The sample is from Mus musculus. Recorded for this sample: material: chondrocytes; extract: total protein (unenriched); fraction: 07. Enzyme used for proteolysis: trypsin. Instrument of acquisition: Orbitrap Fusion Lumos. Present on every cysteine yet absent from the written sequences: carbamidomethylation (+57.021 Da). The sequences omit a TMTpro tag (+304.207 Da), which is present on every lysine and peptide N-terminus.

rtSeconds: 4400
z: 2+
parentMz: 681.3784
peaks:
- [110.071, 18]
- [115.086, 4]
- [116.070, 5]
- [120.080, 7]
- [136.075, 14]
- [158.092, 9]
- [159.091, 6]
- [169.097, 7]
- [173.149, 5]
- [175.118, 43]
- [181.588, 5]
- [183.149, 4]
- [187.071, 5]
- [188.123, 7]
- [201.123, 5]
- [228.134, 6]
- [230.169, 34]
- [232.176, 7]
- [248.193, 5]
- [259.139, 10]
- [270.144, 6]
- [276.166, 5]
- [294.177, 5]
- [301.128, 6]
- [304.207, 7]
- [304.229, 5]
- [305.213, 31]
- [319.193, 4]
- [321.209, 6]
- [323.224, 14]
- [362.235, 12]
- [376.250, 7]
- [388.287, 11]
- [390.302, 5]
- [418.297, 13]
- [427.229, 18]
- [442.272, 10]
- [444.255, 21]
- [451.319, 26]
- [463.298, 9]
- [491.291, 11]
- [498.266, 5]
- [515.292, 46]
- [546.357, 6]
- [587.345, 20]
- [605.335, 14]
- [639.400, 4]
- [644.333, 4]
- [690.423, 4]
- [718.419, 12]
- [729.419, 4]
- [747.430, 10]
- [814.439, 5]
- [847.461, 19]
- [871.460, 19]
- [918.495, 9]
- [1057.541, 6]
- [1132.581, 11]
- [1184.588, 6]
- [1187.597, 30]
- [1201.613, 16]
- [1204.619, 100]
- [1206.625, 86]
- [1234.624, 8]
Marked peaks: 175.118 (y1); 276.166 (y2); 444.255 (y4); 515.292 (y5); 644.333 (y6); 814.439 (y8); 871.460 (y9); 491.291 (b1); 605.335 (b3); 718.419 (b4); 847.461 (b5); 918.495 (b6); 158.092 (y1-NH3); 259.139 (y2-NH3); 427.229 (y4-NH3); 498.266 (y5-NH3); 463.298 (a1); 690.423 (a4); 228.134 (internal-GGL); 270.144 (internal-PAT); 159.091 (imm W); 305.213 (intact tag)
Peptide: WGGLEAPATR (almost certain, 99%)
Modified residues: only the fixed ones; Molecular formula: C55[13C]7H97N15[15N]2O17; Precursor mass error: -0.1 ppm; Bond coverage: 8 of 9; Species: Mus musculus